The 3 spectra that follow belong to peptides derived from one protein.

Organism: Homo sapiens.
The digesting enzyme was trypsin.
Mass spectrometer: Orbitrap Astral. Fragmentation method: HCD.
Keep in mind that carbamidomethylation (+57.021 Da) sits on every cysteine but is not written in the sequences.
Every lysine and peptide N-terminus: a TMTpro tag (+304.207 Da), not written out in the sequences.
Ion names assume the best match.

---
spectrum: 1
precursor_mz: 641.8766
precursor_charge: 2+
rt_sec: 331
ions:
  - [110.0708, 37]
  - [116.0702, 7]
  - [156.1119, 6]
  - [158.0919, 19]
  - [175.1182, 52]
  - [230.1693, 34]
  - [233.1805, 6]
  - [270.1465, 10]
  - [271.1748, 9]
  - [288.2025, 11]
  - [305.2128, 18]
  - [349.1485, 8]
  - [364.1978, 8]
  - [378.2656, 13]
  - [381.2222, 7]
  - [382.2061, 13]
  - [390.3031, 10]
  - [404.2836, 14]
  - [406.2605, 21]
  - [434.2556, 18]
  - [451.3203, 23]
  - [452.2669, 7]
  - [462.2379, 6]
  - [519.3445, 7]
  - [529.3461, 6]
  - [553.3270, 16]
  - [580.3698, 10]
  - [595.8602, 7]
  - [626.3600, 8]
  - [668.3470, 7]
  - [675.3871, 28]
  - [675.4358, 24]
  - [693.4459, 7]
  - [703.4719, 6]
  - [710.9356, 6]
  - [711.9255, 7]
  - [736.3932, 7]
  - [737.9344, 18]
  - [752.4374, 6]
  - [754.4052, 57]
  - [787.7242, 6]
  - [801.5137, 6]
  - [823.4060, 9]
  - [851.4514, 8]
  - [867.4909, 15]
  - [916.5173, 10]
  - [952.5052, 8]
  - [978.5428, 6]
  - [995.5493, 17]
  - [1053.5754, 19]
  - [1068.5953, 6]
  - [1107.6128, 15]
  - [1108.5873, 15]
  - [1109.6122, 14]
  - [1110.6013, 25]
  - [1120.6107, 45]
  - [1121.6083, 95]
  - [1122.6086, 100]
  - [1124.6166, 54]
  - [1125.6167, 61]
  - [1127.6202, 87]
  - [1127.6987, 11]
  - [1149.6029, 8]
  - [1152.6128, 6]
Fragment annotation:
m/z 158.0919: y1-NH3
m/z 175.1182: y1
m/z 271.1748: y2-NH3
m/z 288.2025: y2
m/z 305.2128: intact tag
m/z 349.1485: internal FSN
m/z 378.2656: a1
m/z 406.2605: b1
m/z 462.2379: internal FSNL
m/z 529.3461: y4
m/z 553.3270: b2
m/z 626.3600: y5-NH3
m/z 736.3932: b4-H2O
m/z 754.4052: b4
m/z 867.4909: b5
m/z 995.5493: b6
ID: TFSNLQIR
Est. probability: 99%

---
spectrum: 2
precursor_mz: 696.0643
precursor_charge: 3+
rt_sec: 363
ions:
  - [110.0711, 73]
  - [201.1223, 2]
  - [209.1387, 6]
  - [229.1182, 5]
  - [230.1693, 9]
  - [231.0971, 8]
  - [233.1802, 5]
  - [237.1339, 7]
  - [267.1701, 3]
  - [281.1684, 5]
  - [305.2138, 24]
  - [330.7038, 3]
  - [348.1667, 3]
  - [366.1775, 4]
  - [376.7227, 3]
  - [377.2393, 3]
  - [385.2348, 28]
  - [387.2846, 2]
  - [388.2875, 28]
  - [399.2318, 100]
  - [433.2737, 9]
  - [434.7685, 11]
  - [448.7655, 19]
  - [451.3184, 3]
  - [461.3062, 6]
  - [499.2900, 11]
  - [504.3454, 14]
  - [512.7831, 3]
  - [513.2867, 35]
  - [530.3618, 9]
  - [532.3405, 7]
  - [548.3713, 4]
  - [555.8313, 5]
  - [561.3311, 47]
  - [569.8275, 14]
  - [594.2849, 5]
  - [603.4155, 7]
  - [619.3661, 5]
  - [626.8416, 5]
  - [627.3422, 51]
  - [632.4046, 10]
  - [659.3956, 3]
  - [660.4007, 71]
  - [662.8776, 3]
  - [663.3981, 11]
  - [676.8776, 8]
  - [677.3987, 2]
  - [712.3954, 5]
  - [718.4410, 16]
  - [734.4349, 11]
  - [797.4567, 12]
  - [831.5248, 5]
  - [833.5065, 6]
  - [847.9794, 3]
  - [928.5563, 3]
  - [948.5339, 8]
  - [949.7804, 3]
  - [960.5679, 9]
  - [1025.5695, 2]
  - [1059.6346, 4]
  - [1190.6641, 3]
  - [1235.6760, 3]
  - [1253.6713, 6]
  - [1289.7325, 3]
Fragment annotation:
m/z 110.0711: immonium H
m/z 201.1223: internal VE-CO
m/z 209.1387: internal VH-CO
m/z 229.1182: internal VE
m/z 231.0971: y2
m/z 237.1339: internal VH
m/z 305.2138: intact tag
m/z 348.1667: internal HVE-H2O
m/z 366.1775: internal HVE
m/z 399.2318: b4^2
m/z 433.2737: b1
m/z 448.7655: b5^2
m/z 504.3454: internal AK
m/z 513.2867: b6^2
m/z 530.3618: internal KP
m/z 561.3311: b2
m/z 569.8275: b7^2
m/z 603.4155: internal VAK
m/z 627.3422: b8^2
m/z 632.4046: a3
m/z 660.4007: b3
m/z 663.3981: y3
m/z 676.8776: b9^2
m/z 712.3954: b10^2
m/z 718.4410: internal DVAK
m/z 734.4349: y4
m/z 797.4567: b4
m/z 833.5065: y5
m/z 928.5563: b11^2
m/z 948.5339: y6
m/z 1025.5695: b6
m/z 1190.6641: y8
m/z 1235.6760: b8-H2O
m/z 1253.6713: b8
m/z 1289.7325: y9
ID: QQVHVELDVAKPD
Est. probability: 99%

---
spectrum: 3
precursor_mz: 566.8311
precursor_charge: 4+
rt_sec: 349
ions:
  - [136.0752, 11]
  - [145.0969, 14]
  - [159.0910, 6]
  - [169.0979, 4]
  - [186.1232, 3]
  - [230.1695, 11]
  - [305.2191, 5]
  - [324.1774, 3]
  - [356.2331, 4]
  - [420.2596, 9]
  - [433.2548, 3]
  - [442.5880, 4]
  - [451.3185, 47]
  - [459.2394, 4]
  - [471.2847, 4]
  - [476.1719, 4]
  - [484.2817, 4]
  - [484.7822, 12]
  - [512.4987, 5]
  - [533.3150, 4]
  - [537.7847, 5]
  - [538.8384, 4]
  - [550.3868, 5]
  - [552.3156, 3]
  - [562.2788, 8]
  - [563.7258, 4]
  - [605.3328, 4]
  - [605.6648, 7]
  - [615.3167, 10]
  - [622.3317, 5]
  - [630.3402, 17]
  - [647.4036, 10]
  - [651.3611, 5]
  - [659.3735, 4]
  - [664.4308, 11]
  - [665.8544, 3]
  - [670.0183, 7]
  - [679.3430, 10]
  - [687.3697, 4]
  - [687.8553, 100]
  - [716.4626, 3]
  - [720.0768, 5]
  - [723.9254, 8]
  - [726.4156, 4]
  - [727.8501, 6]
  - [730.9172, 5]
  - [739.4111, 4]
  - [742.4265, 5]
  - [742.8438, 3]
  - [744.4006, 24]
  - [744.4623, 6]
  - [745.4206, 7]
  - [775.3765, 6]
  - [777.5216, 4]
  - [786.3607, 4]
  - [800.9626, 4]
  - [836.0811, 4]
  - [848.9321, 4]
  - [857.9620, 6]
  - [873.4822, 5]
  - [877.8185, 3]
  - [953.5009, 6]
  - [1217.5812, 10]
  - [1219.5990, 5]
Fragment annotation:
m/z 136.0752: immonium Y
m/z 356.2331: b3^2
m/z 420.2596: b4^2
m/z 451.3185: y1
m/z 484.7822: b5^2
m/z 550.3868: y2
m/z 605.3328: b12^3
m/z 605.6648: b12^3 M+1
m/z 630.3402: b7^2
m/z 647.4036: y3-NH3
m/z 664.4308: y3
m/z 679.3430: b8-NH3^2
m/z 687.8553: b8^2
m/z 744.4006: b9^2
m/z 777.5216: y4
m/z 857.9620: b11^2
ID: RHLQEYQDLLNVK
Est. probability: 99%

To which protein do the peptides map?
Glial fibrillary acidic protein (GFAP, P14136).

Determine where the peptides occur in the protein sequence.
QQVHVELDVAKPD (218-230), RHLQEYQDLLNVK (344-356), TFSNLQIR (383-390).

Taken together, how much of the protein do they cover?
The coverage comes to 34 of 432 residues, or 8%.